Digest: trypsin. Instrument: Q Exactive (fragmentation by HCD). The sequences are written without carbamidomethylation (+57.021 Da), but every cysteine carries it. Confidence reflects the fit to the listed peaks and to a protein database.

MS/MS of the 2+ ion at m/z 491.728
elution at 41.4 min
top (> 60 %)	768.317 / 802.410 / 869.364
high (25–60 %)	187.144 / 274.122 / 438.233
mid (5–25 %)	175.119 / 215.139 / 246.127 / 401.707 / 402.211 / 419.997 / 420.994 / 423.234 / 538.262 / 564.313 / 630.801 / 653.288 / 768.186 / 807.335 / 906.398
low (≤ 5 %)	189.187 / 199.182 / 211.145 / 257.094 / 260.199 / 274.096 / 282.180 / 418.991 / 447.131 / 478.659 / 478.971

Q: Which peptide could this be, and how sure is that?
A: ITDDDTFR
ID confidence: 0.99

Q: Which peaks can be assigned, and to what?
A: [(869.364, "y7+"), (768.317, "y6+"), (187.144, "a2+"), (538.262, "y4+"), (423.234, "y3+"), (653.288, "y5+"), (175.119, "y1+"), (215.139, "b2+")]

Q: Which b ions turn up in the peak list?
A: b2.

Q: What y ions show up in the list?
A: y1, y3, y4, y5, y6 and y7.

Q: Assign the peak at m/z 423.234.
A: mz=423.234; ion=y3+; description=the last 3 residues (TFR), charge 1+